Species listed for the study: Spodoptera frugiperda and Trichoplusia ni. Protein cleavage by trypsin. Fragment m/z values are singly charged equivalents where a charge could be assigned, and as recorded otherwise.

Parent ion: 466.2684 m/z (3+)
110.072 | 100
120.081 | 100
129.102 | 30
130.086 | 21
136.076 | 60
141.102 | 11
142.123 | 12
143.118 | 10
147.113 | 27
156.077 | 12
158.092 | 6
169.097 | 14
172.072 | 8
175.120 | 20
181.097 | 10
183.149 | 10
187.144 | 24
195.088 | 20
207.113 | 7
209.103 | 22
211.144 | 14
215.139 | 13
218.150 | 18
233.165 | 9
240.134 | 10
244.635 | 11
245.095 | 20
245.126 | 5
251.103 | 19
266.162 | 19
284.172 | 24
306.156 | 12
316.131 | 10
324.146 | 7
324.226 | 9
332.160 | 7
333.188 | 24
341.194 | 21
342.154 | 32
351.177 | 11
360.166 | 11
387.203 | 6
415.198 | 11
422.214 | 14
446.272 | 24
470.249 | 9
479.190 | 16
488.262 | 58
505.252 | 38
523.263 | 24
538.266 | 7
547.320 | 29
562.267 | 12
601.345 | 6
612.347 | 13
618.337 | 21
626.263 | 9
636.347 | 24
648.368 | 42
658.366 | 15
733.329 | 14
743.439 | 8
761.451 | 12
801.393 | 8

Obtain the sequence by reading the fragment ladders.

The precursor sits at m/z 466.2684 with charge 3+, so the neutral mass is 1395.783 Da.

y series, read from the C-terminus, starting from water plus a proton (19.018):
y1 175.120: +156.102 = R
y3 333.188: +158.068 = perhaps A + S, or G + T (order unknown)
y4 446.272: +113.084 = L/I
y5 547.320: +101.048 = T
y6 648.368: +101.048 = T
y7 761.451: +113.083 = L/I
Mass difference, last y ion to MH+: 635.34 = unidentified residues

Beginning at a proton (1.007), read the b ions from the N-terminus:
b2 209.103: +208.096 = perhaps A + H (order unknown)
b4 351.177: +142.074 = possibly A + A
b5 422.214: +71.037 = A
b6 523.263: +101.049 = T
b7 636.347: +113.084 = L/I

Reading, N- to C-terminus: [208.096][142.074]ATLLTTL[158.068]R (unresolved stretches are given as masses). Mass does not tell L from I, so L stands for either.

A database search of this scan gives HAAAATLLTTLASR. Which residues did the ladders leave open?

208.096: HA, 208.096 by calculation
142.074: AA, 142.074 by calculation
158.068: AS, 158.069 by calculation
Whole peptide: calculated 1395.783 Da, measured 1395.783.

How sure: 99%
Interpreted peaks: 175.120 [y1], 333.188 [y3], 446.272 [y4], 547.320 [y5], 648.368 [y6], 761.451 [y7], 209.103 [b2], 351.177 [b4], 422.214 [b5], 523.263 [b6], 636.347 [b7], 158.092 [y1-NH3], 245.126 [y2-NH3], 743.439 [y7-H2O], 505.252 [b6-H2O], 618.337 [b7-H2O], 110.072 [immonium H]